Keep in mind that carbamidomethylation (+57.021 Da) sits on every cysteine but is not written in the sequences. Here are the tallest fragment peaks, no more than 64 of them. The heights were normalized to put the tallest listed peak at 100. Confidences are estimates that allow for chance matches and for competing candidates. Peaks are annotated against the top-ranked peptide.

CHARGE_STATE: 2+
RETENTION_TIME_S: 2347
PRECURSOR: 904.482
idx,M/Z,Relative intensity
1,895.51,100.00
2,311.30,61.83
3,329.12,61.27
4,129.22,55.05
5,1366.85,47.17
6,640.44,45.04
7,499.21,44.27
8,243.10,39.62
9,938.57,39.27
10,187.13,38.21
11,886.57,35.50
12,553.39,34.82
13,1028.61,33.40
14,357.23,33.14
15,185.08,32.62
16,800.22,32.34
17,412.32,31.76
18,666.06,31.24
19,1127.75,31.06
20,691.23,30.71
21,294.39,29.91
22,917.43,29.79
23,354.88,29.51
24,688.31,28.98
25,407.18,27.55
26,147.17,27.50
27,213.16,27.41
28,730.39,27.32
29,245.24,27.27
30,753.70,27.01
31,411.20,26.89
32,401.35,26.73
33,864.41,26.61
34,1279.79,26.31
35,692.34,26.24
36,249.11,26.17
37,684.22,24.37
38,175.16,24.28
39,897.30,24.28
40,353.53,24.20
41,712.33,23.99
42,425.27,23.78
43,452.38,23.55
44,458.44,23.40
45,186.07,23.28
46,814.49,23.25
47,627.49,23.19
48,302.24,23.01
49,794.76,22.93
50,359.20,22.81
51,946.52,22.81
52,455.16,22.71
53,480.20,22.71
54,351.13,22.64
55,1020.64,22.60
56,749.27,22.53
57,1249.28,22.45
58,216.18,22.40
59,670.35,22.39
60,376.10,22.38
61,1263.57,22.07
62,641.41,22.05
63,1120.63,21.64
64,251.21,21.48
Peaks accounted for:
- 147.17: y1 +K
- 294.39: y2 +F
- 452.38: y4 +TG
- 553.39: y5 +T
- 640.44: y6 +S
- 938.57: y9 +ANI
- 1279.79: y12 +NNL
- 1366.85: y13 +S
- 684.22: y13^2
- 216.18: b2 +QS
- 329.12: b3 +I
- 129.22: y1-H2O
- 311.30: b3-H2O
- 425.27: b4-NH3 or y8-H2O^2
- 895.51: p-H2O^2
- 641.41: y6+i
Putative peptide: QSIISNNLANISTTGFK
Match confidence: 0.99
Mods: none | Formula: C78H130N22O27 | Bond coverage: 10 of 16 | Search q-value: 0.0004 | Precursor neutral mass: 1806.949 Da | Stretches of unproven order: Q1-S2, N6-L8, A9-I11, T14-G15

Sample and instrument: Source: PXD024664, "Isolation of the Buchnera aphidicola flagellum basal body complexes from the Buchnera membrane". The material is from Buchnera aphidicola str. APS (Acyrthosiphon pisum). The sample: strain: APS (symbiont of Acyrthosiphon pisum); material: Buchnera cells isolated from pea aphids; host: Acyrthosiphon pisum line LSR1, 4th instar. Peptides were produced with trypsin as the protease. Recorded on Orbitrap Fusion. Low-resolution MS/MS; allow 0.5 m/z on fragment masses.